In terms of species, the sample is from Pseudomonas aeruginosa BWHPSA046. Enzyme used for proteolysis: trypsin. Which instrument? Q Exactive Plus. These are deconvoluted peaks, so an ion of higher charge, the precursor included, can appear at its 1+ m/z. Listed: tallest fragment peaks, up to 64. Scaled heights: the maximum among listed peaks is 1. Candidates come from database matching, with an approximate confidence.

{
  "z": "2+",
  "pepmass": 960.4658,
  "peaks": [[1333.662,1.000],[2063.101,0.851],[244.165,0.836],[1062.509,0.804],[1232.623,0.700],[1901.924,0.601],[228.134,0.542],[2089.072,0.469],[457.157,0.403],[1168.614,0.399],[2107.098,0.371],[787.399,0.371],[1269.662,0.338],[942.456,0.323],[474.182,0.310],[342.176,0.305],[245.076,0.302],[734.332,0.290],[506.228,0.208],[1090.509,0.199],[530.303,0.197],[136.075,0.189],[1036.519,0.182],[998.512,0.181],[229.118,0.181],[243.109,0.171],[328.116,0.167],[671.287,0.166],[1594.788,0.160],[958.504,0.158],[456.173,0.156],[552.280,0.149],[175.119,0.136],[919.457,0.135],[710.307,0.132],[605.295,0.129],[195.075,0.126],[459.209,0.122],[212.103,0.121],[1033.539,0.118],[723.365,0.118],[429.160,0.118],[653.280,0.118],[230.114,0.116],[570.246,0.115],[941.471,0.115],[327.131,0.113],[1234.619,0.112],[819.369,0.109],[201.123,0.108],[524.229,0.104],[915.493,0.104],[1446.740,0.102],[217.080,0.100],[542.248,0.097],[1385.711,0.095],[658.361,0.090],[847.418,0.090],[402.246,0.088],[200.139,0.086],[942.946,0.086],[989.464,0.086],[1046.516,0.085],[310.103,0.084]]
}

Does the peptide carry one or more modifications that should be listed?
Yes, list oxidation on M14.

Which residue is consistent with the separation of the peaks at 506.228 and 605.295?
Observed 99.067, residue mass 99.068, matched to valine (V).

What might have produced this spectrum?
- QTDELTGLTNIEVM(+15.99)DPK - 99%

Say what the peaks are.
mz,ion
244.165,y(2) +PK
506.228,y(4) +M(+15.99)D
605.295,y(5) +V
734.332,y(6) +E
847.418,y(7) +I
1062.509,y(9) +TN
1232.623,y(11) +GL
1333.662,y(12) +T
1446.740,y(13) +L
230.114,b(2) +QT
474.182,b(4) +DE
998.512,y(9)-CH4SO
1168.614,y(11)-CH4SO
1269.662,y(12)-CH4SO
212.103,b(2)-H2O
327.131,b(3)-H2O
328.116,b(3)-NH3
456.173,b(4)-H2O
457.157,b(4)-NH3
570.246,b(5)-NH3
671.287,b(6)-NH3
941.471,b(9)-H2O
942.456,b(9)-NH3
200.139,internal NI-CO
201.123,internal EV-CO
217.080,internal TD
228.134,internal NI
229.118,internal EV
245.076,internal DE
459.209,internal TDEL

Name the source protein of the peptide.
DNA-directed RNA polymerase subunit beta' (rpoC, Q9HWC9), residues 1049 to 1065.

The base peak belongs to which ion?
The peak at m/z 1333.662 is y(12): the last 12 residues (TGLTNIEVMDPK), charge 1+.

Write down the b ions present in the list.
b2 and b4.

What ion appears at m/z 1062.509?
The ion y(9) gives the peak at m/z 1062.509; it corresponds to the last 9 residues (TNIEVMDPK), charge 1+.